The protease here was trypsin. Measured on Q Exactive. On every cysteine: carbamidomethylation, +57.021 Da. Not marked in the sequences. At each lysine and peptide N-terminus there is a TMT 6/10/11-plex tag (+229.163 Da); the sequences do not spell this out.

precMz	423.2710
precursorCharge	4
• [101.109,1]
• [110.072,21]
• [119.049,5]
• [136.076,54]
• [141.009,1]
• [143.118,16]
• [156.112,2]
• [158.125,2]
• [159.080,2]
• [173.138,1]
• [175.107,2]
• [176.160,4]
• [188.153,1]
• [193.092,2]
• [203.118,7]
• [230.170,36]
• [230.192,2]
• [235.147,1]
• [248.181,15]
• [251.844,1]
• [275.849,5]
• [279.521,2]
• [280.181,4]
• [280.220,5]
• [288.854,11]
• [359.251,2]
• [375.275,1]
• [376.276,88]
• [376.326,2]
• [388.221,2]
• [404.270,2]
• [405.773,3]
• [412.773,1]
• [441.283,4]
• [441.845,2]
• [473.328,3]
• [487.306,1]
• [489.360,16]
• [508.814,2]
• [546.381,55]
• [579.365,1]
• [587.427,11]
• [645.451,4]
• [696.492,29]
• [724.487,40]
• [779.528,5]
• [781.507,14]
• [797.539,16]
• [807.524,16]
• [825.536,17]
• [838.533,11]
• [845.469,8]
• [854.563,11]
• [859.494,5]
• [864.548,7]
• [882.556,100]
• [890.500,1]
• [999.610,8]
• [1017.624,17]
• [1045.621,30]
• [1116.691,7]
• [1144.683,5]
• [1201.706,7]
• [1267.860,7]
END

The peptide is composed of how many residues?
The peptide has 9 residues.

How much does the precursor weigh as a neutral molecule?
From (m/z − 1.00728) × 4 we get 1689.055 Da.

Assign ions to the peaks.
y1+ = 376.276, y2+ = 489.360, y3+ = 546.381, y4+ = 645.451, b1+ = 587.427, b2+ = 724.487, b3+ = 825.536, b3+++ = 275.849, b4+ = 882.556, b5+ = 1045.621, b6+ = 1144.683, b7+ = 1201.706, y1-NH3+ = 359.251, b3-H2O+ = 807.524, b3-H2O++ = 404.270, b4-H2O+ = 864.548, a2+ = 696.492, a3+ = 797.539, a4+ = 854.563, a5+ = 1017.624, a6+ = 1116.691, immonium H = 110.072, immonium Y = 136.076, tag ion = 230.170

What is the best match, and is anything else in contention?
KHTGYVGLK (prob. 99%)